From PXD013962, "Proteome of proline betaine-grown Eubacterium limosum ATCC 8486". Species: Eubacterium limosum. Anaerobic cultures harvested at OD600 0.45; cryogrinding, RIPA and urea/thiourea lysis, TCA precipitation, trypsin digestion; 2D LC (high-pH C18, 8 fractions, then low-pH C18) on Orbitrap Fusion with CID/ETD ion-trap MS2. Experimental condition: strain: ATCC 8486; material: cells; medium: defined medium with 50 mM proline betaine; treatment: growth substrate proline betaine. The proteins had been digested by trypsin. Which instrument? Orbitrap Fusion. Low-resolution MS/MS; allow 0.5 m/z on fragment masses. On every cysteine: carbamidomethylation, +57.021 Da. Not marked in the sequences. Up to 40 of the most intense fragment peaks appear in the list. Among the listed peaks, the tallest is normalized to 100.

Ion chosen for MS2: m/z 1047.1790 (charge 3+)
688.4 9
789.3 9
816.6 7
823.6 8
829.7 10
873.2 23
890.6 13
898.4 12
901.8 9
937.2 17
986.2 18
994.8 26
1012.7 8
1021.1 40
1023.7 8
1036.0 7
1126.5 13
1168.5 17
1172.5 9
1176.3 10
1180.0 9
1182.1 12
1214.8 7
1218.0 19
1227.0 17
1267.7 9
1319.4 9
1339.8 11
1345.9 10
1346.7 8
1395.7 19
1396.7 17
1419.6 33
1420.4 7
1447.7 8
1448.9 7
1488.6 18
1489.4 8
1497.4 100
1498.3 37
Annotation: 688.4 is y7, 789.3 is y8, 823.6 is b15++, 829.7 is y16++, 873.2 is b16++, 890.6 is y9, 901.8 is b17++, 937.2 is b18++, 994.8 is b19++, 1176.3 is b22++, 1218.0 is b23-H2O++ or b23-NH3++, 1227.0 is b23++, 1267.7 is y12, 1319.4 is b25++, 1345.9 is b26-H2O++, 1395.7 is y14, 1396.7 is y14 iso1, 1419.6 is b27++, 1447.7 is b28++, 1497.4 is b29++
Assignment: LIIGGNPVTKEACEYVGADDFTTNAAEGVK
P(correct): 90%
Modifications: only the fixed ones | Elemental formula: C136H215N35O48S | Intensity explained: 59% | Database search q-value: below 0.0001 | Taxon: Eubacterium limosum | Precursor neutral mass: 3138.515 Da | Stretches of unproven order: L1-E14, D20-F21, N24-A25, A26-E27